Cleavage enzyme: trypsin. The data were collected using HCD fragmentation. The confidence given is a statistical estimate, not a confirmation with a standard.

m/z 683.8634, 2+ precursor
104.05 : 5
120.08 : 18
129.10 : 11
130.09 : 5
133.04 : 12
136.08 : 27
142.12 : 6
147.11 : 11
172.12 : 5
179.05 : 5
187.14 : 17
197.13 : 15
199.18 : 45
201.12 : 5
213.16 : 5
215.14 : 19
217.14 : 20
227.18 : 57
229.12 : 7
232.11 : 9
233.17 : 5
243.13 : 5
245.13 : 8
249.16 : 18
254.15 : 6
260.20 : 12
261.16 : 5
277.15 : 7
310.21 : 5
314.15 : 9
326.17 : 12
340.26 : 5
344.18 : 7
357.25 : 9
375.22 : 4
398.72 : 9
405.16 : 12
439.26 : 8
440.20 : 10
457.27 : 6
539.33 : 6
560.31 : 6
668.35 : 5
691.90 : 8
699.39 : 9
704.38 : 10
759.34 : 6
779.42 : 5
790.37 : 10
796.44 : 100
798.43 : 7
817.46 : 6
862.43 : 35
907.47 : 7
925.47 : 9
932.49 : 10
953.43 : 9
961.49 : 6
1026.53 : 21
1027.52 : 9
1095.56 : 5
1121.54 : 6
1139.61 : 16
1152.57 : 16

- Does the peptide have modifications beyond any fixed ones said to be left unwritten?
  None.

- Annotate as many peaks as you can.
  y(1)+ 147.11 | y(2)+ 260.20 | y(3)+ 375.22 | y(6)+ 704.38 | y(7)+ 817.46 | y(8)+ 932.49 | y(9)+ 1095.56 | y(10)+ 1152.57 | b(2)+ 215.14 | y(1)-H2O+ 129.10 | y(1)-NH3+ 130.09 | y(6)-NH3++ 344.18 | b(2)-H2O+ 197.13 | b(3)-H2O+ 254.15 | a(2)+ 187.14 | Imm-Y 136.08

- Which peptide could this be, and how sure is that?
  LTGYDLSIEDLK
Assignment confidence: secure, 99%